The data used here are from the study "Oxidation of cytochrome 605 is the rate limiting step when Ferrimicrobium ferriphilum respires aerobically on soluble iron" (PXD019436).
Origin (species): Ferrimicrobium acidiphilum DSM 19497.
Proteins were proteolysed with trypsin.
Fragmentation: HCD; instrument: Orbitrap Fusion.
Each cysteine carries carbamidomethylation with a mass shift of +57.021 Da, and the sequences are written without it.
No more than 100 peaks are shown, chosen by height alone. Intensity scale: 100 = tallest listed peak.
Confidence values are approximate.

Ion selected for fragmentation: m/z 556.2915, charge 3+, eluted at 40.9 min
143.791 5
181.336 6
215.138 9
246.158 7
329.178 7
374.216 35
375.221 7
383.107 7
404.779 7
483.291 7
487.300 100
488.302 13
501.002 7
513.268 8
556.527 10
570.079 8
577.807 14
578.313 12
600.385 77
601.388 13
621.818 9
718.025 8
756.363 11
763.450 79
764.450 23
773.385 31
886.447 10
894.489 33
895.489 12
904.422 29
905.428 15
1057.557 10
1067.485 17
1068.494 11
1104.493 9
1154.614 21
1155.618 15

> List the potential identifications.
ITNPSPYMYLLQAR
Conf.: almost certain

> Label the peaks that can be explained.
| m/z | ion |
|---|---|
| 487.300 | y4 |
| 763.450 | y6 |
| 600.385 | y5 |
| 374.216 | y3 |
| 894.489 | y7 |
| 773.385 | b7 |
| 904.422 | b8 |
| 764.450 | y6 13C |
| 1154.614 | y9 |
| 1067.485 | b9 |
| 905.428 | b8 13C |
| 1155.618 | y9 13C |
| 577.807 | y9^2 |
| 488.302 | y4 13C |
| 601.388 | y5 13C |
| 895.489 | y7 13C |
| 578.313 | y9^2 13C |
| 1068.494 | b9 13C |
| 756.363 | b7-NH3 |
| 1057.557 | y8 |
| 215.138 | b2 |
| 513.268 | b5 |
| 246.158 | y2 |
| 375.221 | y3 13C |